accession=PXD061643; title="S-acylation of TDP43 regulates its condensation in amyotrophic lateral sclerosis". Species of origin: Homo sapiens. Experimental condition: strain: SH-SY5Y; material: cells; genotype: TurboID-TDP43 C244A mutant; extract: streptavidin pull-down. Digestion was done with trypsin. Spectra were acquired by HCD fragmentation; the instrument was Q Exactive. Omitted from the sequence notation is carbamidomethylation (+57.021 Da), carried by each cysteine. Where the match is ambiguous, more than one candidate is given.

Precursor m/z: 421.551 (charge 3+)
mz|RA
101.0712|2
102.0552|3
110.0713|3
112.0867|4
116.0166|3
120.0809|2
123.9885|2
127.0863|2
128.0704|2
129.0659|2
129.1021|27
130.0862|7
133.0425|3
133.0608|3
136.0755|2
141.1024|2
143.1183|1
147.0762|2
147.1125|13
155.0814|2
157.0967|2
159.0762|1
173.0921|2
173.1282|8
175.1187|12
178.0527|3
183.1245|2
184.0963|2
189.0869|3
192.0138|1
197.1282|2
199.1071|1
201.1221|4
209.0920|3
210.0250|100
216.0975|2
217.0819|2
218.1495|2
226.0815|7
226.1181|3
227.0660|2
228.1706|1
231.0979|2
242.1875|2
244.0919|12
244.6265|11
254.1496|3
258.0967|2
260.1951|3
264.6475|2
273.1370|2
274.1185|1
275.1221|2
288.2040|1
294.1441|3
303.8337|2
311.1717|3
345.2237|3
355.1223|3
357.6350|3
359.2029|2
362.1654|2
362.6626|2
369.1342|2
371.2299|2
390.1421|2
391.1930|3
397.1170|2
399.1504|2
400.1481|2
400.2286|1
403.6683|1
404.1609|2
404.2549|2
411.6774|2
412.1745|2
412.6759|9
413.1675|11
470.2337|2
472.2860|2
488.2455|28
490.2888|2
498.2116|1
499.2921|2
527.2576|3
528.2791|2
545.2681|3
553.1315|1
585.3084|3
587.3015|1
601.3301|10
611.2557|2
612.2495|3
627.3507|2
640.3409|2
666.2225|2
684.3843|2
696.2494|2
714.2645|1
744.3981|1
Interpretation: TTREMTPGEIK
Conf.: 0.45
Measured neutral mass: 1261.631 Da
Annotated peaks: {"488.2455": "b4", "129.1021": "y1-H2O", "147.1125": "y1", "244.6265": "b4²⁺", "130.0862": "y1-NH3", "112.0867": "imm(R-NH3)", "102.0552": "imm(E)", "260.1951": "y2", "359.2029": "b3", "371.2299": "y3-H2O", "470.2337": "b4-H2O", "242.1875": "y2-H2O"}